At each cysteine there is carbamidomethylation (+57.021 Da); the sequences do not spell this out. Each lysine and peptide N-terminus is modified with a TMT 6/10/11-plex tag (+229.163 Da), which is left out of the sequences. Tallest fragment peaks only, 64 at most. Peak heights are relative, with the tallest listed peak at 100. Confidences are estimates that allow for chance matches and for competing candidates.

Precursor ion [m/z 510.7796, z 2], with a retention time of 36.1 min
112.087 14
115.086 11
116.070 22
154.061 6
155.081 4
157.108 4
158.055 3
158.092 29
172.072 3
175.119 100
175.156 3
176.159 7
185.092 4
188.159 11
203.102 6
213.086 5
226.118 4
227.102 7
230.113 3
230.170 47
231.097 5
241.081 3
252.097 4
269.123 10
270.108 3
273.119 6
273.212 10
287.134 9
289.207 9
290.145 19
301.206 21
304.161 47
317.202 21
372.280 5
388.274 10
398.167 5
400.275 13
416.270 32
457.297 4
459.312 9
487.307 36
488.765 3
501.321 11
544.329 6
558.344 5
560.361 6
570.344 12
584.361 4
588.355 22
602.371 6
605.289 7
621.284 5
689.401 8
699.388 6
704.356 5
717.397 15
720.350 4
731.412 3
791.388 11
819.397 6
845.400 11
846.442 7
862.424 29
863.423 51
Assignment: SVATEER (0.99)
Modifications: only the fixed ones | Elemental formula: C39[13C]4H74N11[15N]O16 | Mass error: -0.4 ppm | Intensity explained: 58% | Cleavages seen: 6 of 6 | Source protein: BAG family molecular chaperone regulator 3 (BAG3, O95817) | Position in protein: 389-395 | Measured neutral mass: 1019.545 Da | Order not fixed by the main ion series: none
Ion assignments:
112.087: R-NH3 immonium
157.108: y1-H2O
158.092: y1-NH3
175.119: y1
203.102: int TE-CO
213.086: int TE-H2O
230.170: tag ion
231.097: int TE
287.134: y2-NH3
289.207: a1
304.161: y2
317.202: b1
388.274: a2
416.270: b2
459.312: a3
487.307: b3
560.361: a4
570.344: b4-H2O
588.355: b4
605.289: y5
689.401: a5
699.388: b5-H2O
704.356: y6
717.397: b5
846.442: b6

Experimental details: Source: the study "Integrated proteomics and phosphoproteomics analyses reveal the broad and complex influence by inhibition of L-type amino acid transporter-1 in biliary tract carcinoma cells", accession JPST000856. The sample derives from Homo sapiens. The sample: strain: KKU-213; material: biliary tract cancer cells; extract: whole proteome. Enzyme used for proteolysis: trypsin. The instrument used was Q Exactive.